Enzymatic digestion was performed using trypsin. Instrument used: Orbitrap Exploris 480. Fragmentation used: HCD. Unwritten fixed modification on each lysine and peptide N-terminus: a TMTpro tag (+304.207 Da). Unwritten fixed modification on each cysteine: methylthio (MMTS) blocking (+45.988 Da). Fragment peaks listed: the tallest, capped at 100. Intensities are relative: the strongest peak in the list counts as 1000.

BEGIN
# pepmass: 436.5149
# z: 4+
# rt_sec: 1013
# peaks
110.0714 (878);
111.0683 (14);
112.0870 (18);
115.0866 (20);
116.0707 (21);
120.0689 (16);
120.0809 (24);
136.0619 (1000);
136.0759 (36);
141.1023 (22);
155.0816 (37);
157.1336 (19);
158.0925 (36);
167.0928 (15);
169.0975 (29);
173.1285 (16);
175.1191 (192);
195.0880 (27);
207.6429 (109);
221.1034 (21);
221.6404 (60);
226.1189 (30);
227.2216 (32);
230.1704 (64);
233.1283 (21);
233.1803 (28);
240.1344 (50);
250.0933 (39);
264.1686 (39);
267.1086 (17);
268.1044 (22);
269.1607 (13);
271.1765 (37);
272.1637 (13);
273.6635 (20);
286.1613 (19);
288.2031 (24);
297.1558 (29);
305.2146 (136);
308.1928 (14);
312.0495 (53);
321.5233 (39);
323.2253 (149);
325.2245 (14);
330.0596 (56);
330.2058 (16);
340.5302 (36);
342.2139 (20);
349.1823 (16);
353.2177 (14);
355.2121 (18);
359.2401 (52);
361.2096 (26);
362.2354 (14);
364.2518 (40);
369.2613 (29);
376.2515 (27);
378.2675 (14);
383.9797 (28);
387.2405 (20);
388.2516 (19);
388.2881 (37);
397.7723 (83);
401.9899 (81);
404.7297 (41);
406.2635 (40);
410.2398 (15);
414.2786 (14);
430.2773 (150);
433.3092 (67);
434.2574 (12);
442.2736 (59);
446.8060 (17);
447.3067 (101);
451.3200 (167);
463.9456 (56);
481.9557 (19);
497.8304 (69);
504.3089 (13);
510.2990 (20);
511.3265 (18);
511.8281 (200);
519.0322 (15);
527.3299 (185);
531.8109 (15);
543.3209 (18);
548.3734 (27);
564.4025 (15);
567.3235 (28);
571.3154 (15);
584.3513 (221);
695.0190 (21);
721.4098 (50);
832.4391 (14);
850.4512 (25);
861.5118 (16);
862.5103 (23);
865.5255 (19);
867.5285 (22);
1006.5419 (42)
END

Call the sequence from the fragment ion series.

The uncharged mass of the precursor at m/z 436.5149 (4+) is 1742.030 Da.

y ladder as read from the C-terminus, with water plus a proton (19.018) as the base:
y1 175.1191: +156.1013 = R
y2 288.2031: +113.0840 = L/I
y3 359.2401: +71.0370 = A
y4 430.2773: +71.0372 = A
y5 527.3299: +97.0526 = P
y6 584.3513: +57.0214 = G
y7 721.4098: +137.0585 = H
y8 850.4512: +129.0414 = E
y? 1006.5419: +156.0907 = a gap consistent with R, or G + V
Beyond the last y ion, up to the whole peptide (MH+): 736.50 = K(+304.21) with the terminal +304.21

So far the sequence reads K[156.0907 Da]EHGPAALR, with masses in place of the unread parts. L stands for leucine or isoleucine, which have the same mass.

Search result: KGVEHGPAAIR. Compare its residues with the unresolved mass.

156.0907: GV, 156.090 by calculation
The peptide's calculated mass is 1742.045 Da.

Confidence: 99%
Peak identities: 110.0714 [imm(H)]; 584.3513 [y(6)]; 511.8281 [b(4)^2]; 175.1191 [y(1)]; 527.3299 [y(5)]; 430.2773 [y(4)]; 305.2146 [cleaved tag]; 447.3067 [b(3)^2]; 397.7723 [b(2)^2]; 359.2401 [y(3)]; 240.1344 [PAA internal]; 721.4098 [y(7)]; 1006.5419 [y(10)]; 264.1686 [y(5)^2]; 155.0816 [GP internal]; 271.1765 [y(2)-NH3]; 158.0925 [y(1)-NH3]; 226.1189 [GPA internal]; 297.1558 [GPAA internal]; 169.0975 [PA internal]; 369.2613 [b(1)^2]; 567.3235 [y(6)-NH3]; 195.0880 [HG internal]; 361.2096 [y(7)^2]; 850.4512 [y(8)]; 288.2031 [y(2)]; 141.1023 [PA-CO internal]; 387.2405 [b(5)^3]; 342.2139 [y(3)-NH3]; 510.2990 [y(5)-NH3]; 112.0870 [imm(R-NH3)]; 267.1086 [EH internal]; 167.0928 [HG-CO internal]; 832.4391 [y(8)-H2O]; 353.2177 [PAAI internal]